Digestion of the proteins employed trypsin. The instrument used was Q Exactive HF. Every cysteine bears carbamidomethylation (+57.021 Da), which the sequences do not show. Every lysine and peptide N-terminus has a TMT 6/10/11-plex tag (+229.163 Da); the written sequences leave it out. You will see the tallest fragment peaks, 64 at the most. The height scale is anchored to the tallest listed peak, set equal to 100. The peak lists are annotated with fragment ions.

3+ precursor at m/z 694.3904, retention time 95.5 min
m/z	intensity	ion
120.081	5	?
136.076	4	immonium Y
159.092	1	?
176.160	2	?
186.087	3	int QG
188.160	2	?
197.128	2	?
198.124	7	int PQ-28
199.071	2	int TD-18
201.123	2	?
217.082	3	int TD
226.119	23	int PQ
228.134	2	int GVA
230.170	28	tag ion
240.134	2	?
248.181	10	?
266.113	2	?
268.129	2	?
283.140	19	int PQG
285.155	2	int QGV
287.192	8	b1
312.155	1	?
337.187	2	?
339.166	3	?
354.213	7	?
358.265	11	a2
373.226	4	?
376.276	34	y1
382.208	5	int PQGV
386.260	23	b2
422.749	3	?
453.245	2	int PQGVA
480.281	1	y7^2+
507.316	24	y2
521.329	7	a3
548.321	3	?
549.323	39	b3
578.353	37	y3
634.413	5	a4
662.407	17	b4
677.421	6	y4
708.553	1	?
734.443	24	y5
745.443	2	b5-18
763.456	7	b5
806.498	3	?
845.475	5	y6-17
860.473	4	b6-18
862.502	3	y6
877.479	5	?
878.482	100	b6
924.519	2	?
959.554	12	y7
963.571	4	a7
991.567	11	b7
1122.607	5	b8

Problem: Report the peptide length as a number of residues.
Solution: 15 residues long.

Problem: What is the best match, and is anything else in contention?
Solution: GVYLTDIMPQGVAMK
How sure: 0.99